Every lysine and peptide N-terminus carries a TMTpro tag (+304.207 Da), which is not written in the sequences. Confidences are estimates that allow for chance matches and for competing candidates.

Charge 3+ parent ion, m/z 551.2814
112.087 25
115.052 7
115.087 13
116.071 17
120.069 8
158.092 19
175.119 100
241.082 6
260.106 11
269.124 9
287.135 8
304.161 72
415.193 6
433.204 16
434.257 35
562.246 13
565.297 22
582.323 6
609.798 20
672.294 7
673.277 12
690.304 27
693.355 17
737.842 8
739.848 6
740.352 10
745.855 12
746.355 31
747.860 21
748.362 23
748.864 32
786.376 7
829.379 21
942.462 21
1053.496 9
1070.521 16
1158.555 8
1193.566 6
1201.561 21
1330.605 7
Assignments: 112.087 -> imm R-NH3, 158.092 -> y1-NH3, 175.119 -> y1, 260.106 -> int MQ, 287.135 -> y2-NH3, 304.161 -> y2, 415.193 -> y3-H2O, 433.204 -> y3, 434.257 -> b1, 562.246 -> y4, 565.297 -> b2, 609.798 -> y9++, 672.294 -> y5-H2O, 673.277 -> y5-NH3, 690.304 -> y5, 693.355 -> b3, 829.379 -> y6-NH3, 942.462 -> y7-NH3, 1070.521 -> y8-NH3, 1201.561 -> y9-NH3
First choice: EMQLRQEEER
Match confidence: high, 99%
Formula: C61[13C]7H115N19[15N]2O24S | Monoisotopic mass: 1650.8320 Da | Mass error: -5.8 ppm | Matched intensity: 66% | Bond coverage: 8 of 9 | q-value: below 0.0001 | Organism: Homo sapiens | Neutral mass: 1650.822 Da | Order not shown by the fragments: L4-R5

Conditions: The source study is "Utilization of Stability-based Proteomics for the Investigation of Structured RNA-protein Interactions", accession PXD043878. Species: Homo sapiens. Experimental condition: strain: LNCaP; material: nuclear lysate. The protein sample was treated with trypsin for digestion. Instrument: Orbitrap Exploris 480, HCD.